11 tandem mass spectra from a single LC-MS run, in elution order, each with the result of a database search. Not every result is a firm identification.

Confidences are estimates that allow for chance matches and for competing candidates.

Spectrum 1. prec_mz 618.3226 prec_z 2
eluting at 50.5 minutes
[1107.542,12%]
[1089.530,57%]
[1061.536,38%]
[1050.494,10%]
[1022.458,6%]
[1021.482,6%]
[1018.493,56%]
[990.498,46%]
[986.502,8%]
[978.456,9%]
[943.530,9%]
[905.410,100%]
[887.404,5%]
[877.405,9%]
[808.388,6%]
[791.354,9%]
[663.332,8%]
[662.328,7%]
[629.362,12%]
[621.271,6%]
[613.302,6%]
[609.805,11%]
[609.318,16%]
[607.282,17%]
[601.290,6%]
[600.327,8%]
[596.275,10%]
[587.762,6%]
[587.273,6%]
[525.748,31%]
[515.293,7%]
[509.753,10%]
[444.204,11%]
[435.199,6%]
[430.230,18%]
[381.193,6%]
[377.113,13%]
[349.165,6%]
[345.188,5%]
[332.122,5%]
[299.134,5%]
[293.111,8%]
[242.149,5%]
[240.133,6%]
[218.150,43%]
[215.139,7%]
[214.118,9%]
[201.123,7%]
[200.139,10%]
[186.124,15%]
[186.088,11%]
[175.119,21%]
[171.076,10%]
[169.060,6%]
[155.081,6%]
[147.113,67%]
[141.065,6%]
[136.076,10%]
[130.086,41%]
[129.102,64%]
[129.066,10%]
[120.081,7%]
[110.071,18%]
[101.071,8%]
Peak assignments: {"147.113": "y1+", "218.150": "y2+", "629.362": "y6+", "943.530": "y9+", "293.111": "b2+", "607.282": "b5+", "905.410": "b8+", "1018.493": "b9+", "509.753": "b9++", "1089.530": "b10+", "129.102": "y1-H2O+", "130.086": "y1-NH3+", "200.139": "y2-H2O+", "201.123": "y2-NH3+", "332.122": "b3-H2O+", "887.404": "b8-H2O+", "444.204": "b8-H2O++", "990.498": "a9+", "1061.536": "a10+", "609.318": "prec-H2O++", "609.805": "prec-NH3++", "299.134": "PSN internal", "136.076": "immonium Y"}
Assignment: (fo)-YTGTRPSNLAK
Est. probability: 85%
Also possible: YT(fo)GTRPSNLAK, 5%
Localization is not certain.
Molecular formula: C53H86N16O18; Error: +0.0 ppm; Order not fixed by the main ion series: Y1-T2, G3-R5, P6-N8

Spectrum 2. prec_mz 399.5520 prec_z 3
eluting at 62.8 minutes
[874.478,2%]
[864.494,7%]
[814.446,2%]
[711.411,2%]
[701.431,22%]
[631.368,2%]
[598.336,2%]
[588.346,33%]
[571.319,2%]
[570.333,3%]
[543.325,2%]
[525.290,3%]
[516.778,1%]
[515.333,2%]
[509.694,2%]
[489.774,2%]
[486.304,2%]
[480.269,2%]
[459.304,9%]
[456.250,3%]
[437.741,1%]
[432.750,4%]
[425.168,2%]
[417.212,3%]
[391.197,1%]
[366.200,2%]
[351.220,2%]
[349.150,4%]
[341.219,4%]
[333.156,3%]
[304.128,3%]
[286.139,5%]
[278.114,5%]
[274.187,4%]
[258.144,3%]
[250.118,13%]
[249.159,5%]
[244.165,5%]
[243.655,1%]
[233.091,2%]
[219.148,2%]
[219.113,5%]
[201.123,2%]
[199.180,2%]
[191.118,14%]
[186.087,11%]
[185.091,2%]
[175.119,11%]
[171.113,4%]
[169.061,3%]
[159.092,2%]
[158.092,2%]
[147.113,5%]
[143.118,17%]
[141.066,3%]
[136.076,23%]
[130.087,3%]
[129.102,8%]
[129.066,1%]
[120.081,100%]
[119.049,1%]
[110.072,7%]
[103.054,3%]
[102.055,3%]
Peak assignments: {"175.119": "y1+", "274.187": "y2+", "459.304": "y3+", "588.346": "y4+", "701.431": "y5+", "351.220": "y5++", "864.494": "y6+", "432.750": "y6++", "489.774": "y7++", "525.290": "y8++", "219.113": "b2+", "333.156": "b3+", "158.092": "y1-NH3+", "570.333": "y4-H2O+", "571.319": "y4-NH3+", "516.778": "y8-NH3++", "191.118": "a2+", "186.087": "AN internal", "250.118": "NY-CO internal", "278.114": "NY internal", "349.150": "ANY internal", "391.197": "NYI internal", "102.055": "immonium E", "120.081": "immonium F", "136.076": "immonium Y"}
Assignment: FANYIEK(cam)VR
Est. probability: 75%
Also possible: another sequence or form, 25%

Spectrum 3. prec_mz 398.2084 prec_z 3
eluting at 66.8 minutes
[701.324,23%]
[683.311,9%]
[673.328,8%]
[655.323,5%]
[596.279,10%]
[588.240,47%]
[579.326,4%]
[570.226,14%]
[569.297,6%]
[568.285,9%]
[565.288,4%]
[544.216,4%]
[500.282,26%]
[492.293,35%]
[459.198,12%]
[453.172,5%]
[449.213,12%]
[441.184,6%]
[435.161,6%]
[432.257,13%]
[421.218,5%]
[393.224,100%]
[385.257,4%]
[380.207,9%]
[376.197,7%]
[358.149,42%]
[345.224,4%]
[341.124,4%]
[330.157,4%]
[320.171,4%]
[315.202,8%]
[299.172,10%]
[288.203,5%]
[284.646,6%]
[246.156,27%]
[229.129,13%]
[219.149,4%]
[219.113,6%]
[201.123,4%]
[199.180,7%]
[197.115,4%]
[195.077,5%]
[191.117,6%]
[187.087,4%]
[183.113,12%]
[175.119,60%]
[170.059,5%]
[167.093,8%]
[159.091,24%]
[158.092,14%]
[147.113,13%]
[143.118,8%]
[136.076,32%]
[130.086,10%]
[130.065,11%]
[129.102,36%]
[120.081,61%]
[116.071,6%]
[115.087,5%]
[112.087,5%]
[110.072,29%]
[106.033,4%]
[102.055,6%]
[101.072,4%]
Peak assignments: {"175.119": "y1+", "246.156": "y2+", "393.224": "y3+", "197.115": "y3++", "492.293": "y4+", "358.149": "b2+", "459.198": "b3+", "588.240": "b4+", "701.324": "b5+", "158.092": "y1-NH3+", "229.129": "y2-NH3+", "376.197": "y3-NH3+", "441.184": "b3-H2O+", "570.226": "b4-H2O+", "683.311": "b5-H2O+", "330.157": "a2+", "673.328": "a5+", "191.117": "FA-CO internal", "219.113": "FA internal", "102.055": "immonium E", "110.072": "immonium H", "112.087": "immonium R-NH3", "120.081": "immonium F", "136.076": "immonium Y"}
Assignment: (cam)-YHTEIVFAR
Est. probability: 50%
Also possible: YH(cam)TEIVFAR, 25%; another sequence or form, 25%
Localization is not certain.

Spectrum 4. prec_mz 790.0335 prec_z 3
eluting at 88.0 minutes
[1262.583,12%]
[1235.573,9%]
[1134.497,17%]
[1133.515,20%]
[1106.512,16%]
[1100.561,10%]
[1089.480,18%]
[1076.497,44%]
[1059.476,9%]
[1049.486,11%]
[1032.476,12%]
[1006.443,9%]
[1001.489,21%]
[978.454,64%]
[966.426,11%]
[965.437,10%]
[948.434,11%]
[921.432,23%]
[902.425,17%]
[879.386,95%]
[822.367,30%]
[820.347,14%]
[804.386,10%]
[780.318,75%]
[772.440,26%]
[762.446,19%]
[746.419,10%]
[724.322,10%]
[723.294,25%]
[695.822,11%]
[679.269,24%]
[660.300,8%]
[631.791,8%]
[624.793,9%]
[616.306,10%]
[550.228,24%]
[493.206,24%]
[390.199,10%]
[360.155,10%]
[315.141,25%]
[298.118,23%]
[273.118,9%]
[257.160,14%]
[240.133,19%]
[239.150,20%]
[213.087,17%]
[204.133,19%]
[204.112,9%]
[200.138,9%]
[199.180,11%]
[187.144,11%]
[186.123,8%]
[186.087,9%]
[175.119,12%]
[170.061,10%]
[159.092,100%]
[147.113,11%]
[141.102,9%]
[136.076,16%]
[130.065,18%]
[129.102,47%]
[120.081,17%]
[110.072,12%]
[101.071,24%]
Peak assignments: {"147.113": "y1+", "204.133": "y2+", "390.199": "y3+", "550.228": "y4+", "679.269": "y5+", "780.318": "y6+", "879.386": "y7+", "978.454": "y8+", "1106.512": "y9+", "257.160": "b2+", "616.306": "b5+", "804.386": "b7+", "948.434": "b9+", "1076.497": "b10+", "1262.583": "b11+", "631.791": "b11++", "695.822": "b12++", "129.102": "y1-H2O+", "186.123": "y2-H2O+", "1089.480": "y9-NH3+", "239.150": "b2-H2O+", "240.133": "b2-NH3+", "1059.476": "b10-NH3+", "186.087": "GQ internal", "213.087": "PD internal", "273.118": "SGQ internal", "360.155": "PDF internal", "101.071": "immonium Q", "120.081": "immonium F", "159.092": "immonium W"}
Assignment: KQPDFSTSGQWQVVTEC(cam)E(cam)GK
Est. probability: 70%
Also possible: another sequence or form, 30%

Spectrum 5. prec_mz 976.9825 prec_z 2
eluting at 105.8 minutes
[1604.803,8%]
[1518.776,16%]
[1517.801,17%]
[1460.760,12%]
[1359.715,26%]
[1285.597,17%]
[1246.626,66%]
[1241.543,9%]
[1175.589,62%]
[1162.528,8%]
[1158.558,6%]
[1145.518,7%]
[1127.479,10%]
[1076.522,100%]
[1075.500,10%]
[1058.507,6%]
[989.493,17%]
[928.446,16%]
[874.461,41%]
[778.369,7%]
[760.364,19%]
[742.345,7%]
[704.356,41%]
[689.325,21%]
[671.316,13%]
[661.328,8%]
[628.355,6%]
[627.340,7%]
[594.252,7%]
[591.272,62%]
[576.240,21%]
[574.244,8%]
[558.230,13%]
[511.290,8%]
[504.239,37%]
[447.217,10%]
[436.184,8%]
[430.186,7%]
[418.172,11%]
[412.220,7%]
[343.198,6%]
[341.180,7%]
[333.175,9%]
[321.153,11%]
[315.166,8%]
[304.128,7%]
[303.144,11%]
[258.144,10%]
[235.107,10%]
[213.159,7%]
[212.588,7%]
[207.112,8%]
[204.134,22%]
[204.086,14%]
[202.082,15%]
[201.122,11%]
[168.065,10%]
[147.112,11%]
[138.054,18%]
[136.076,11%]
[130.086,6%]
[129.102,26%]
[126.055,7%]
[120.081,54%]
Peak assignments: {"147.112": "y1+", "333.175": "y2+", "447.217": "y3+", "504.239": "y4+", "591.272": "y5+", "704.356": "y6+", "874.461": "y8+", "989.493": "y9+", "1076.522": "y10+", "1175.589": "y11+", "1246.626": "y12+", "1359.715": "y13+", "1460.760": "y14+", "1604.803": "y16+", "202.082": "b3+", "436.184": "b5+", "594.252": "b7+", "778.369": "b9+", "129.102": "y1-H2O+", "130.086": "y1-NH3+", "315.166": "y2-H2O+", "430.186": "y3-NH3+", "574.244": "y5-NH3+", "1058.507": "y10-H2O+", "1158.558": "y11-NH3+", "418.172": "b5-H2O+", "576.240": "b7-H2O+", "689.325": "b8-H2O+", "760.364": "b9-H2O+", "201.122": "LS internal", "207.112": "SF-CO internal", "235.107": "SF internal", "258.144": "AVS internal", "343.198": "GTLA internal", "120.081": "immonium F"}
Assignment: GGSFSGTLAVSDGLLSGNE(cam)K
Est. probability: 75%
Also possible: another sequence or form, 25%

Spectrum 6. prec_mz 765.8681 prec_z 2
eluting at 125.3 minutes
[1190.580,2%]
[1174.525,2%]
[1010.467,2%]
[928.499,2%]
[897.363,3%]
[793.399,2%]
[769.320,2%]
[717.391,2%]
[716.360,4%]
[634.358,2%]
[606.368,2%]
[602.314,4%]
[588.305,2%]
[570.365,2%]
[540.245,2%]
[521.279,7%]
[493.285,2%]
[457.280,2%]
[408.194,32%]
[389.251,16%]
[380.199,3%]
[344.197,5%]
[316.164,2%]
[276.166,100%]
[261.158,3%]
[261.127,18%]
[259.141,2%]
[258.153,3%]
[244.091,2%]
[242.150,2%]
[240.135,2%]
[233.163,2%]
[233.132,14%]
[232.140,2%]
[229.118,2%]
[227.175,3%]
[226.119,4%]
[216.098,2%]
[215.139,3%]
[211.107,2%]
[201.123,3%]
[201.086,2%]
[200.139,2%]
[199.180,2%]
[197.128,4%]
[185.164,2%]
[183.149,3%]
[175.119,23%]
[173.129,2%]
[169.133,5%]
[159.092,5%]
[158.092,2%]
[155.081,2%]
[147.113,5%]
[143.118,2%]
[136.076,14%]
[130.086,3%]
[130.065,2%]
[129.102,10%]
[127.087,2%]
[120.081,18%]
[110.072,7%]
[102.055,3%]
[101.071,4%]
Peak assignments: {"175.119": "y1+", "276.166": "y2+", "389.251": "y3+", "540.245": "y4+", "769.320": "y7+", "261.127": "b2+", "408.194": "b3+", "521.279": "b4+", "634.358": "b5+", "158.092": "y1-NH3+", "258.153": "y2-H2O+", "259.141": "y2-NH3+", "197.128": "b2-CH4SO+", "344.197": "b3-CH4SO+", "457.280": "b4-CH4SO+", "570.365": "b5-CH4SO+", "233.132": "a2+", "380.199": "a3+", "493.285": "a4+", "606.368": "a5+", "199.180": "LL-CO internal", "215.139": "IT internal", "227.175": "LL internal", "233.163": "LF-CO internal", "242.150": "LGA internal", "244.091": "GAD internal", "261.158": "LF internal", "120.081": "immonium F"}
Assignment: M(ox)LFLLGADGGC(triox)ITR
Est. probability: 90%
Molecular formula: C64H107N17O22S2; Error: -0.1 ppm; Order not fixed by the main ion series: M1-L2, G6-A7, D8-G10

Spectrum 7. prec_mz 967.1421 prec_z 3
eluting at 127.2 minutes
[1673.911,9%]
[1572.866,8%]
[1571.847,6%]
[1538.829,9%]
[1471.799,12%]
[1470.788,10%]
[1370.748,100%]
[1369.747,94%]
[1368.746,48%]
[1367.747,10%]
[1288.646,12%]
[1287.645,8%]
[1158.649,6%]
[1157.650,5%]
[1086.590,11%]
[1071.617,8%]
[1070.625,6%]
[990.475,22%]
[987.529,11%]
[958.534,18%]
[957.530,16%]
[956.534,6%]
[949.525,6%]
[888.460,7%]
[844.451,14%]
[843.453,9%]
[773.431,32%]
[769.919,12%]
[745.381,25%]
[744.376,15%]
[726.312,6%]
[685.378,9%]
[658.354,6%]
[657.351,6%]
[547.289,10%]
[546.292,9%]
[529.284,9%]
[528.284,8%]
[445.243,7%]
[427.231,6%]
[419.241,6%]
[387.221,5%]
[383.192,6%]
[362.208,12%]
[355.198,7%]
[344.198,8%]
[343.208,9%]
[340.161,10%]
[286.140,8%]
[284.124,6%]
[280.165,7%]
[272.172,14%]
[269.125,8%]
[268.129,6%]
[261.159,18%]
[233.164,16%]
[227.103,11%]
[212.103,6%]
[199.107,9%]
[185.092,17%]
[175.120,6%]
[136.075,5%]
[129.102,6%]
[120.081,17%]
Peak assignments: -
Assignment: unidentified

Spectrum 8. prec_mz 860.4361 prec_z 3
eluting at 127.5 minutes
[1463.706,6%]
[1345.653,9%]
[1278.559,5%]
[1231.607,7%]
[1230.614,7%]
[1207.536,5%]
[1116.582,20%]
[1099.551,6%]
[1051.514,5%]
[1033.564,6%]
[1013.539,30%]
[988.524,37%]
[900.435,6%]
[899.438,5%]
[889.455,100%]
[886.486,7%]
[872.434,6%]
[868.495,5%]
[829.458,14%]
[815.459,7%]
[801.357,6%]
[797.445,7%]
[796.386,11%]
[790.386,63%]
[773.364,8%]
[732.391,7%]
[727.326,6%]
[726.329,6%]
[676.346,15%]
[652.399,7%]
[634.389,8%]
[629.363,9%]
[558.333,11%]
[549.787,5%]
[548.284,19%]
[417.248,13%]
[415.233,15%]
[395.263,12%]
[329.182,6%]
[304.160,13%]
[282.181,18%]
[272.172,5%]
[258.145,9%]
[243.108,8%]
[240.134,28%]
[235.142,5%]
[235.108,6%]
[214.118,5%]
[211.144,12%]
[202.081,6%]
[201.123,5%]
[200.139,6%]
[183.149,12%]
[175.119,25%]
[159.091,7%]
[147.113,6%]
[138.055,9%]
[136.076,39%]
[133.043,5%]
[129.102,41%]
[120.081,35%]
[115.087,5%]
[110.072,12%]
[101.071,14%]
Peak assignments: {"175.119": "y1+", "304.160": "y2+", "417.248": "y3+", "548.284": "y4+", "676.346": "y5+", "790.386": "y6+", "889.455": "y7+", "988.524": "y8+", "1116.582": "y9+", "1231.607": "y10+", "1345.653": "y11+", "258.145": "b2+", "652.399": "b6+", "815.459": "b7+", "1033.564": "b9+", "1463.706": "b13+", "796.386": "b14++", "773.364": "y6-NH3+", "872.434": "y7-NH3+", "1099.551": "y9-NH3+", "549.787": "y9-H2O++", "240.134": "b2-H2O+", "634.389": "b6-H2O+", "797.445": "b7-H2O+", "868.495": "b8-H2O+", "183.149": "PL-CO internal", "202.081": "SN internal", "211.144": "PL internal", "214.118": "VN internal", "235.108": "YA internal", "243.108": "NQ internal", "282.181": "PLA internal", "395.263": "PLAL internal", "629.363": "PLALYA internal", "101.071": "immonium Q", "120.081": "immonium F", "136.076": "immonium Y"}
Assignment: EKPLALYAFSNNN(deam)QVVNQMLER
Est. probability: 65%
Also possible: EKPLALYAFSNN(deam)NQVVNQMLER, 30%; EKPLALYAFSN(deam)NNQVVNQMLER, 5%
Localization is not certain.

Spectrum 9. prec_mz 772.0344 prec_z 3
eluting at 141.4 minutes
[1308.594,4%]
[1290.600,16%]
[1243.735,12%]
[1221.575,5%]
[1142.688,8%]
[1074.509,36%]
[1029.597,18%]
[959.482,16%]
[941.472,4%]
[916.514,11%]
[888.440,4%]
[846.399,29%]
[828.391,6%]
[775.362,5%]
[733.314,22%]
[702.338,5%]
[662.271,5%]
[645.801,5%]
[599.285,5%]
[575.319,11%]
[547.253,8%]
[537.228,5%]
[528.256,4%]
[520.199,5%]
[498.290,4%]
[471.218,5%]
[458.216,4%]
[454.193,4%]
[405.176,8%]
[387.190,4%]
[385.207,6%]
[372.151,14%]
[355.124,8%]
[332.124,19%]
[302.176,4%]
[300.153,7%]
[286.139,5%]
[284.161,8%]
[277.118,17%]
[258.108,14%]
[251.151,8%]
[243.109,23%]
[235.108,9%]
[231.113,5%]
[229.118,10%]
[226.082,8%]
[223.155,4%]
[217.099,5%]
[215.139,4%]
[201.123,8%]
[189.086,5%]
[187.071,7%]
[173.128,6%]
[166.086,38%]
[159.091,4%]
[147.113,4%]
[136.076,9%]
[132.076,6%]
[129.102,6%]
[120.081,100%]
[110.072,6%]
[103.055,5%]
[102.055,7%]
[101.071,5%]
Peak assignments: {"166.086": "y1+", "537.228": "y4+", "547.253": "b6+", "733.314": "b8+", "846.399": "b9+", "959.482": "b10+", "1074.509": "b11+", "1221.575": "b12+", "277.118": "y2-H2O+", "405.176": "y3-H2O+", "520.199": "y4-NH3+", "828.391": "b9-H2O+", "941.472": "b10-H2O+", "1290.600": "b13-H2O+", "173.128": "SL-CO internal", "187.071": "GE internal", "201.123": "SL internal", "217.099": "FS-H2O internal", "229.118": "LD internal", "235.108": "FS internal", "243.109": "NQ internal", "258.108": "QE internal", "286.139": "DAV internal", "300.153": "GEL internal", "372.151": "NQE internal", "387.190": "SLAD internal", "471.218": "VNQE internal", "101.071": "immonium Q", "102.055": "immonium E", "120.081": "immonium F", "136.076": "immonium Y"}
Assignment: APSYGAGELLDFSLADAVNQEF
Est. probability: 90%
Molecular formula: C104H152N24O36; Error: +0.5 ppm; Order not fixed by the main ion series: A1-A6, G7-E8, S13-V18, N19-E21

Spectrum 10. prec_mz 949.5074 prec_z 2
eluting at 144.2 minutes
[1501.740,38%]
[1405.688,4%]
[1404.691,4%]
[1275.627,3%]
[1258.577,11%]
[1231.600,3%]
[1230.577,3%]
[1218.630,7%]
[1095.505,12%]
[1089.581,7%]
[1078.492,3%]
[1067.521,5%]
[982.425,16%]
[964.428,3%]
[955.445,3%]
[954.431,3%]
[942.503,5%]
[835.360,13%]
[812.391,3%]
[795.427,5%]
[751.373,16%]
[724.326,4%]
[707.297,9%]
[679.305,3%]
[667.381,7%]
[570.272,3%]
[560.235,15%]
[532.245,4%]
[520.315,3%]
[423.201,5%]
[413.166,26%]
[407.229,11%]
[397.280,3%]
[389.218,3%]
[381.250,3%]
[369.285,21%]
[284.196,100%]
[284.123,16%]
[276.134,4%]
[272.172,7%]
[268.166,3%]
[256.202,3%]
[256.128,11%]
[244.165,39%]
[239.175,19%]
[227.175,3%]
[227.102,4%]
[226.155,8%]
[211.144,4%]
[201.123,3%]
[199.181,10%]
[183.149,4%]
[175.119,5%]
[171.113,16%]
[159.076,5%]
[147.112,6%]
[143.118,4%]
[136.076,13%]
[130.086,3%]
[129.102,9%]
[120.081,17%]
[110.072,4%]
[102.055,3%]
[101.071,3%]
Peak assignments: {"147.112": "y1+", "244.165": "y2+", "407.229": "y3+", "520.315": "y4+", "667.381": "y5+", "795.427": "y6+", "942.503": "y7+", "1089.581": "y8+", "1218.630": "y9+", "1404.691": "y10+", "1501.740": "y11+", "751.373": "y11++", "171.113": "b2+", "284.196": "b3+", "397.280": "b4+", "129.102": "y1-H2O+", "130.086": "y1-NH3+", "226.155": "y2-H2O+", "389.218": "y3-H2O+", "143.118": "a2+", "256.202": "a3+", "369.285": "a4+", "183.149": "IP-CO internal", "199.181": "LI-CO internal", "211.144": "IP internal", "227.175": "LI internal", "256.128": "PE(cam)-CO internal", "276.134": "FQ internal", "284.123": "PE(cam) internal", "381.250": "GLIP internal", "413.166": "PE(cam)E internal", "423.201": "FFQ internal", "560.235": "PE(cam)EF internal", "570.272": "FFQF internal", "835.360": "PE(cam)EFFQ internal", "101.071": "immonium Q", "102.055": "immonium E", "120.081": "immonium F", "136.076": "immonium Y", "1405.688": "y10+ 13C"}
Assignment: LGLIPE(cam)EFFQFLYPK
Est. probability: 55%
Also possible: LGLIPEE(cam)FFQFLYPK, 20%; another sequence or form, 25%
Localization is not certain.

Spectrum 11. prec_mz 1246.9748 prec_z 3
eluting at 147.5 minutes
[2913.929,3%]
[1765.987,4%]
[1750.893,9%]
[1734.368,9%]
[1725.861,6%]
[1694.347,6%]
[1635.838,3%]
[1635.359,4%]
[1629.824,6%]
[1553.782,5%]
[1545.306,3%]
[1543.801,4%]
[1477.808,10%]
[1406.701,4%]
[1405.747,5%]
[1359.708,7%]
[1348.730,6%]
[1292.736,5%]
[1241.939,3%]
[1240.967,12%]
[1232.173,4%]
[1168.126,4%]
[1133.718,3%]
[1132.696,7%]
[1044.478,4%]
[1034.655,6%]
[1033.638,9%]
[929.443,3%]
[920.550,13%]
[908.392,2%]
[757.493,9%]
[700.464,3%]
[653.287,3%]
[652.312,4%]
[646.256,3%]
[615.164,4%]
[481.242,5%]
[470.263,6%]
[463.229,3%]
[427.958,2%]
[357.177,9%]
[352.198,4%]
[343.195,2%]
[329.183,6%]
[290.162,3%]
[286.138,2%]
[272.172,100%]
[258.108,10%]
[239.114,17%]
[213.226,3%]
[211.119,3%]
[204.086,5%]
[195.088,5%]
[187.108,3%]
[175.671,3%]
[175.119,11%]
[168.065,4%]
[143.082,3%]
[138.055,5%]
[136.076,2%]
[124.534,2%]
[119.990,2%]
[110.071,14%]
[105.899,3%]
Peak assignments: {"175.119": "y1+", "700.464": "y6+", "757.493": "y7+", "920.550": "y8+", "1033.638": "y9+", "1132.696": "y10+", "1292.736": "y11+", "1477.808": "y13+", "1359.708": "y25++", "1553.782": "y28++", "143.082": "b2+", "258.108": "b3+", "357.177": "b4+", "470.263": "b5+", "908.392": "b8+", "1044.478": "b19-H2O++", "329.183": "a4+", "1240.967": "prec-H2O+++", "286.138": "ADV internal", "110.071": "immonium H", "136.076": "immonium Y"}
Assignment: AADVLYDC(cam)LPLYHSAGN(deam)IMGVGQC(cam)VIYGLTVVLR
Est. probability: 85%
Also possible: another sequence or form, 15%
Molecular formula: C167H264N42O49S3; Error: +10.9 ppm; Order not fixed by the main ion series: D7-C8, P10-V21, G22-Q23, L29-L33

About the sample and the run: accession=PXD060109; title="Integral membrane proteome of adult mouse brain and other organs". Taxonomy: Mus musculus. Label-free quantitative proteomics of integral membrane fractions from brain and other organs of adult wild-type mice, used to compare the abundance of calcium transport systems (PMCA, NCX, SERCA) across tissues. There is one run per tissue. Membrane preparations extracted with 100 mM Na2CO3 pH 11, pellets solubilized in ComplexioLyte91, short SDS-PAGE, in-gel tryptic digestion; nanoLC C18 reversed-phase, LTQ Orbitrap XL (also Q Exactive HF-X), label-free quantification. Sample details: genotype: wild type; material: bladder; extract: integral membrane fraction (carbonate-extracted); time: adult. The proteins underwent trypsin digestion.